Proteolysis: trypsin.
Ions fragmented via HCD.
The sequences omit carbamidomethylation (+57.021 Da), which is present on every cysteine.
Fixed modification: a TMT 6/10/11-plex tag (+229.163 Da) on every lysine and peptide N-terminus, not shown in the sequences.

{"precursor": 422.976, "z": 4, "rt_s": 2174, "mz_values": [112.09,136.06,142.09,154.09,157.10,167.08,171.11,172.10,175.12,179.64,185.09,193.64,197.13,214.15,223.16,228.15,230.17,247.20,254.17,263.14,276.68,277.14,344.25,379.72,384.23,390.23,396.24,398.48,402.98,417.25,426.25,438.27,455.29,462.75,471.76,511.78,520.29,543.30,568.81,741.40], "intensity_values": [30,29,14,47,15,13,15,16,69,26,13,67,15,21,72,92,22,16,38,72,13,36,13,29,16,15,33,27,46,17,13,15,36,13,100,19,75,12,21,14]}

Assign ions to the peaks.
m/z 112.09: imm. R-NH3
m/z 157.10: PS-CO internal
m/z 167.08: PS-H2O internal
m/z 175.12: y1+
m/z 185.09: PS internal
m/z 193.64: b1++
m/z 228.15: b2-H3PO4++
m/z 230.17: whole tag
m/z 276.68: b3-H3PO4++
m/z 277.14: b2++
m/z 379.72: y6++
m/z 398.48: p-H3PO4++++
m/z 417.25: b6-H3PO4++
m/z 455.29: b2-H3PO4+
m/z 462.75: y8-H2O++
m/z 471.76: y8++
m/z 511.78: y9-NH3++
m/z 520.29: y9++
m/z 543.30: y4-NH3+
m/z 568.81: y10++
m/z 741.40: y6-NH3+

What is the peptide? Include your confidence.
1. RS[+79.9663]PPPSPTTQRR, secure, 99%

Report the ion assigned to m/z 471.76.
What appears at m/z 471.76 is y8++, namely the last 8 residues (PSPTTQRR), charge 2+.

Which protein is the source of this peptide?
Dynamin-3 (Dnm3, Q8BZ98), residues 762 to 773.

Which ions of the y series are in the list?
y1, y6, y8, y9 and y10.